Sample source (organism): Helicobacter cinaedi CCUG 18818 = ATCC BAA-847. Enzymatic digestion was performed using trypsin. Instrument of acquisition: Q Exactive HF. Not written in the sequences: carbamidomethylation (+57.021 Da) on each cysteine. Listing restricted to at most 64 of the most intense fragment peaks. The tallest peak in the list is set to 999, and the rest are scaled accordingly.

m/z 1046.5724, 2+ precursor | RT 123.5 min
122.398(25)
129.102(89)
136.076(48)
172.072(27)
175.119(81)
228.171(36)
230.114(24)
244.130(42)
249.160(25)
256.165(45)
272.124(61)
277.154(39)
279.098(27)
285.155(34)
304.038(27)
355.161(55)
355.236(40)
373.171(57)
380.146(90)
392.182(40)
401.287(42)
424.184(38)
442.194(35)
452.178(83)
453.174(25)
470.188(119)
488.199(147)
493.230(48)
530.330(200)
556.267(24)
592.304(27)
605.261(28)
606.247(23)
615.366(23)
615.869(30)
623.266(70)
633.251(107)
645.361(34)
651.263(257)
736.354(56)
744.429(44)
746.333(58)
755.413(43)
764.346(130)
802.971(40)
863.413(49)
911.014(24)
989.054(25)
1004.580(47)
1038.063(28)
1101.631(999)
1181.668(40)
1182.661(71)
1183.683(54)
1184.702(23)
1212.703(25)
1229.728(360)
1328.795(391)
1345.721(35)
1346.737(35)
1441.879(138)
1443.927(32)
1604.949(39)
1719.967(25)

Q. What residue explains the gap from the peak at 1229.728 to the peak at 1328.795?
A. The separation is 99.067, consistent with valine (V) at residue mass 99.068.

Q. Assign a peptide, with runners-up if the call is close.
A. N[Deamidated]GVTDYIVKPFIVDELIR
ID confidence: near certain, 99%

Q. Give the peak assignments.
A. {"y9": 1101.63, "y11": 1328.80, "y10": 1229.73, "b6": 651.26, "y4": 530.33, "b5": 488.20, "y12": 1441.88, "b7": 764.35, "b5-H2O": 470.19, "b6-H2O": 633.25, "int. TDY": 380.15, "y1": 175.12, "a6": 623.27, "b3": 272.12, "b7-H2O": 746.33, "b4": 373.17, "a7": 736.35, "b4-H2O": 355.16, "b8": 863.41, "int. TDYI": 493.23, "Imm-Y": 136.08, "y8": 1004.58, "y6": 744.43, "y3": 401.29, "a3": 244.13, "y13^2": 802.97, "int. DYI": 392.18, "y13": 1604.95, "int. YI": 277.15, "int. VK": 228.17, "y5": 645.36, "y10^2 M+1": 615.87, "parent-NH3^2": 1038.06, "int. DY": 279.10, "y10-NH3": 1212.70, "int. YI-CO": 249.16, "y14": 1719.97, "y17^2": 989.05, "y15^2": 911.01, "y10^2": 615.37}